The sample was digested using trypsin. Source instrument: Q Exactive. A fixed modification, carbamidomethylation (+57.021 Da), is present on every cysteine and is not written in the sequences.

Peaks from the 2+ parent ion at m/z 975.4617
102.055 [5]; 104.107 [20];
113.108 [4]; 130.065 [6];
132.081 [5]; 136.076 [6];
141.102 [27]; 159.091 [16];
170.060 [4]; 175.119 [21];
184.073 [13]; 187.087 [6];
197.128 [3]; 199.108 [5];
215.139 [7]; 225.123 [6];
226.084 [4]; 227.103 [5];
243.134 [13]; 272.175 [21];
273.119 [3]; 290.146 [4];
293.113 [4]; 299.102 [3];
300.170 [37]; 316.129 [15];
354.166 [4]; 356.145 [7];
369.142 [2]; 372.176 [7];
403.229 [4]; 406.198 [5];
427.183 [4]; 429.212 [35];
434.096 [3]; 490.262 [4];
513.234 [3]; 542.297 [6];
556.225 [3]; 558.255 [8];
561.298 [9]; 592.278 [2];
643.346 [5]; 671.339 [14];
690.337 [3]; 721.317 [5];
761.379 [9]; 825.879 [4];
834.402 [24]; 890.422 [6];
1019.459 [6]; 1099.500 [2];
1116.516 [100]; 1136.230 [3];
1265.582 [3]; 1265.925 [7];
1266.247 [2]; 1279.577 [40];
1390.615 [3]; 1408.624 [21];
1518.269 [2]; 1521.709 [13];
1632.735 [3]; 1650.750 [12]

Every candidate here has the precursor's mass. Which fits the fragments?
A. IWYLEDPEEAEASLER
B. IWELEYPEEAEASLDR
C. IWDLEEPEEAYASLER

Pick B, IWELEYPEEAEASLDR. Matched b and y ion counts: 4 for A, 20 for B and 4 for C.

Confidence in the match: 99%
Fragment annotation:
- 102.055: immonium E
- 136.076: immonium Y
- 159.091: immonium W
- 175.119: y1
- 199.108: internal PE-CO
- 215.139: internal EL-CO
- 225.123: internal EL-H2O
- 227.103: internal PE
- 243.134: internal EL
- 272.175: a2
- 273.119: y2-NH3
- 290.146: y2
- 293.113: internal EY
- 300.170: b2
- 316.129: internal WE
- 354.166: internal ELE-H2O
- 356.145: internal PEE
- 372.176: internal ELE
- 403.229: y3
- 406.198: internal LEY
- 427.183: internal PEEA
- 429.212: b3
- 490.262: y4
- 542.297: b4
- 556.225: internal PEEAE
- 558.255: internal WELE
- 561.298: y5
- 643.346: a5
- 671.339: b5
- 690.337: y6
- 761.379: y7
- 825.879: y14++
- 834.402: b6
- 890.422: y8
- 1019.459: y9
- 1116.516: y10
- 1279.577: y11
- 1390.615: y12-H2O
- 1408.624: y12
- 1521.709: y13
- 1632.735: y14-H2O
- 1650.750: y14